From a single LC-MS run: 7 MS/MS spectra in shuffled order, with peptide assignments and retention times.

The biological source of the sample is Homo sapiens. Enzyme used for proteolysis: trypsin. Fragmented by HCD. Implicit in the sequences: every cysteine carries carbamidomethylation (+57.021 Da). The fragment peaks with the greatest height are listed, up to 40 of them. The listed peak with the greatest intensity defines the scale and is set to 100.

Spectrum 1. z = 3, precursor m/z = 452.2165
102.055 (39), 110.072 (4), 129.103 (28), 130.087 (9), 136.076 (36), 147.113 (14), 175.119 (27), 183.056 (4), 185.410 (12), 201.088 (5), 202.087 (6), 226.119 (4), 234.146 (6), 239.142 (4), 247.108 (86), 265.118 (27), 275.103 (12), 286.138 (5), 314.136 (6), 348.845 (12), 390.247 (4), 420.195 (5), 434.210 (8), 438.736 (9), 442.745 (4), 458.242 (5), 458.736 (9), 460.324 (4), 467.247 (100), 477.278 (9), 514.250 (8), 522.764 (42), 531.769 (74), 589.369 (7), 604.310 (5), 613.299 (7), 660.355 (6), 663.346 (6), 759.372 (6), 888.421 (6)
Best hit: EYEGGRGESSKR [99%]
Marked peaks:
175.119: y1 +R
390.247: y3 +SK
477.278: y4 +S
239.142: y4 2+
663.346: y6 +GE
438.736: y8 2+ +GR
467.247: y9 2+ +G
531.769: y10 2+ +E
613.299: y11 2+ +Y
458.242: y9-H2O 2+
458.736: y9-NH3 2+
522.764: y10-H2O 2+
275.103: b2-H2O
102.055: a1
265.118: a2
136.076: immonium Y
tR = 13.5 min

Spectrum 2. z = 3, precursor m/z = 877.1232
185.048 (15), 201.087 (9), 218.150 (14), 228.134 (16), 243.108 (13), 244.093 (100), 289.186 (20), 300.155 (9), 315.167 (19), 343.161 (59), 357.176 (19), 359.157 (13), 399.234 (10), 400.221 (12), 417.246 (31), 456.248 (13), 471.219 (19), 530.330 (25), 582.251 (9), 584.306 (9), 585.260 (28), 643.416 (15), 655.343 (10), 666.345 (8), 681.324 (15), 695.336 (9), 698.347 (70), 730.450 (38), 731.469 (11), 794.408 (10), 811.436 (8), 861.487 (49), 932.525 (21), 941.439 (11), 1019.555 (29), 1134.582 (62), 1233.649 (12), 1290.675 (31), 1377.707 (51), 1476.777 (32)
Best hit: [+43.0058]-AEVQNLGGELVVSGVDSAMSLIQAAK [99%]
Marked peaks:
218.150: y2 +AK
289.186: y3 +A
417.246: y4 +Q
530.330: y5 +I
643.416: y6 +L
730.450: y7 +S
861.487: y8 +M
932.525: y9 +A
1019.555: y10 +S
1134.582: y11 +D
1233.649: y12 +V
1290.675: y13 +G
1377.707: y14 +S
1476.777: y15 +V
244.093: b2 +[+43.0058]-AE
343.161: b3 +V
471.219: b4 +Q
585.260: b5 +N
698.347: b6 +L
941.439: b9 +GGE
399.234: y4-H2O
400.221: y4-NH3
681.324: b6-NH3
315.167: a3
228.134: int. VQ
243.108: int. QN
300.155: int. GEL
357.176: int. EVQ
359.157: int. SGVD
tR = 252.0 min

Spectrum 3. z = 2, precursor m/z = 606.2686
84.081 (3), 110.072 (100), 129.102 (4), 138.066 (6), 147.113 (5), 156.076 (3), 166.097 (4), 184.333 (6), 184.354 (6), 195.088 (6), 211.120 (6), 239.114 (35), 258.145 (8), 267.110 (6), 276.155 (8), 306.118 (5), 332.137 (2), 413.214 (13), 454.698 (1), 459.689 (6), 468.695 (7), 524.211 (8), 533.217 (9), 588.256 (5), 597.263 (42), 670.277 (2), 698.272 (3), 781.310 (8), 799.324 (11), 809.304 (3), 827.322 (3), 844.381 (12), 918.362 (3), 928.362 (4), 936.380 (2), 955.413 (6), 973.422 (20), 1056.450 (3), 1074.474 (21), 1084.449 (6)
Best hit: HTEGGTSEHEK [99%]
Marked peaks:
147.113: y1 +K
276.155: y2 +E
413.214: y3 +H
844.381: y8
973.422: y9 +E
1074.474: y10 +T
239.114: b2 +HT
670.277: b7
799.324: b8 +E
936.380: b9 +H
468.695: b9 2+
533.217: b10 2+ +E
129.102: y1-H2O
258.145: y2-H2O
955.413: y9-H2O
781.310: b8-H2O
918.362: b9-H2O
459.689: b9-H2O 2+
524.211: b10-H2O 2+
211.120: a2
597.263: prec-H2O 2+
267.110: int. EH
84.081: immonium K-NH3
110.072: immonium H
tR = 0.3 min

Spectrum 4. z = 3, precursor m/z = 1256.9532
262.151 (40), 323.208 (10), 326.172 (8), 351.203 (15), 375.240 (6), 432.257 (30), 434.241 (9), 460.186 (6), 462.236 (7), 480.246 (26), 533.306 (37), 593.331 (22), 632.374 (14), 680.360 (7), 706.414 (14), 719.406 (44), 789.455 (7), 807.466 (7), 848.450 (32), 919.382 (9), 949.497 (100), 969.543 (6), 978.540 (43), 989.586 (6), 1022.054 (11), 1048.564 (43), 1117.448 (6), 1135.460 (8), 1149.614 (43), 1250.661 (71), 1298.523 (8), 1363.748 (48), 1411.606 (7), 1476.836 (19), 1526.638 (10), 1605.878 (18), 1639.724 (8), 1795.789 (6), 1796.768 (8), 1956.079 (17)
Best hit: NVMDSSN[+0.9840]GLSEYLDLSSPGPVEILTTVTESVTGISR [98%]
Marked peaks:
262.151: y2 +SR
375.240: y3 +I
432.257: y4 +G
533.306: y5 +T
632.374: y6 +V
719.406: y7 +S
848.450: y8 +E
949.497: y9 +T
1048.564: y10 +V
1149.614: y11 +T
1250.661: y12 +T
1363.748: y13 +L
1476.836: y14 +I
1605.878: y15 +E
1956.079: y19
978.540: y19 2+
1022.054: y20 2+ +S
460.186: b4
919.382: b9
1135.460: b11 +SE
1298.523: b12 +Y
1411.606: b13 +L
1526.638: b14 +D
1639.724: b15 +L
351.203: y7-H2O 2+
1117.448: b11-H2O
1795.789: b17-H2O
1796.768: b17-NH3
326.172: int. PVE
480.246: int. PGPVE
593.331: int. PGPVEI
tR = 251.6 min

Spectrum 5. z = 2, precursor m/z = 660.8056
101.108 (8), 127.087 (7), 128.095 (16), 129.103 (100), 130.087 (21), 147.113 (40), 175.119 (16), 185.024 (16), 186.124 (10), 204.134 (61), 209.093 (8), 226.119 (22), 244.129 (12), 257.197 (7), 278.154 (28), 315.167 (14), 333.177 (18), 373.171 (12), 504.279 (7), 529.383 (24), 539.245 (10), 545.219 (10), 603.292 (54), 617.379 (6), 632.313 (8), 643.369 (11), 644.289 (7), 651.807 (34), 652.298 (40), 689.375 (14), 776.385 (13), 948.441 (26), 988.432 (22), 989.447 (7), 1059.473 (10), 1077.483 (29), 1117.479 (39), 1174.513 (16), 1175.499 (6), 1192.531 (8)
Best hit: DKEGDRASEEGK [99%]
Marked peaks:
147.113: y1 +K
204.134: y2 +G
333.177: y3 +E
776.385: y7
948.441: y9 +GD
1077.483: y10 +E
539.245: y10 2+
603.292: y11 2+ +K
244.129: b2 +DK
373.171: b3 +E
545.219: b5 +GD
988.432: b9
1117.479: b10 +E
129.103: y1-H2O
130.087: y1-NH3
186.124: y2-H2O
315.167: y3-H2O
1059.473: y10-H2O
226.119: b2-H2O
651.807: prec-H2O 2+
652.298: prec-NH3 2+
101.108: immonium K
tR = 12.0 min

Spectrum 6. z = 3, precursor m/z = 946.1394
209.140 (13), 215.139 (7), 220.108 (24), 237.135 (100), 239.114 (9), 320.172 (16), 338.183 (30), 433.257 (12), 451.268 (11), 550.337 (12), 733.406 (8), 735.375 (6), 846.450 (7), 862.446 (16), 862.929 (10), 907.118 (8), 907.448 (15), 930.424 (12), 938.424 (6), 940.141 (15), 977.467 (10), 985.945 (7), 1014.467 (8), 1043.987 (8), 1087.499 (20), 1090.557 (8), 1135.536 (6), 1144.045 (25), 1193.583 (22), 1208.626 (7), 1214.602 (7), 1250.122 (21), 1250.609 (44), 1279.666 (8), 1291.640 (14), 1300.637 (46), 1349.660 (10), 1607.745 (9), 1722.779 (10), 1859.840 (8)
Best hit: VHTIVISVQHDEEVCLDEMRDALK [99%]
Marked peaks:
733.406: y6
862.446: y7 +E
977.467: y8 +D
1090.557: y9 +L
1250.609: y10 +C
1349.660: y11 +V
1607.745: y13 +EE
1722.779: y14 +D
1859.840: y15 +H
930.424: y15 2+
1043.987: y17 2+ +VQ
1087.499: y18 2+ +S
1144.045: y19 2+ +I
1193.583: y20 2+ +V
1250.122: y21 2+ +I
1300.637: y22 2+ +T
237.135: b2 +VH
338.183: b3 +T
451.268: b4 +I
550.337: b5 +V
985.945: y16-NH3 2+
1135.536: y19-NH3 2+
1291.640: y22-H2O 2+
320.172: b3-H2O
433.257: b4-H2O
735.375: b13-H2O 2+
209.140: a2
940.141: prec-H2O 3+
215.139: int. TI
239.114: int. HT
tR = 176.2 min

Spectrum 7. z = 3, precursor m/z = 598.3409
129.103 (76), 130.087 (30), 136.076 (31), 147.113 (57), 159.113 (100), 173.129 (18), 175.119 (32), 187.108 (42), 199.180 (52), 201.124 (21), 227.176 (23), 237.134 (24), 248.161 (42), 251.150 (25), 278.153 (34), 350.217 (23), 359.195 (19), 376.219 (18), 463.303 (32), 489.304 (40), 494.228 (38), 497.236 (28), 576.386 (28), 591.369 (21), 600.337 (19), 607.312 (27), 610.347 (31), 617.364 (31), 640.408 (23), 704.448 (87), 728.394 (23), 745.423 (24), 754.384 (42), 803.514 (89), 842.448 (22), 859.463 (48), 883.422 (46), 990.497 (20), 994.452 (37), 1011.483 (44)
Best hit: LLVHLQVMNQQLQTK [99%]
Marked peaks:
147.113: y1 +K
248.161: y2 +T
376.219: y3 +Q
489.304: y4 +L
617.364: y5 +Q
745.423: y6 +Q
859.463: y7 +N
990.497: y8 +M
227.176: b2 +LL
463.303: b4 +VH
576.386: b5 +L
704.448: b6 +Q
803.514: b7 +V
129.103: y1-H2O
130.087: y1-NH3
359.195: y3-NH3
600.337: y5-NH3
728.394: y6-NH3
199.180: a2
237.134: int. VH
251.150: int. HL
350.217: int. LVH
Likely co-fragmented peptide: SVQEFLTDMK [z=2] - b2 187.108, y2 278.153, y4 494.228, y5 607.312, y6 754.384, y7 883.422, y8 1011.483
tR = 148.3 min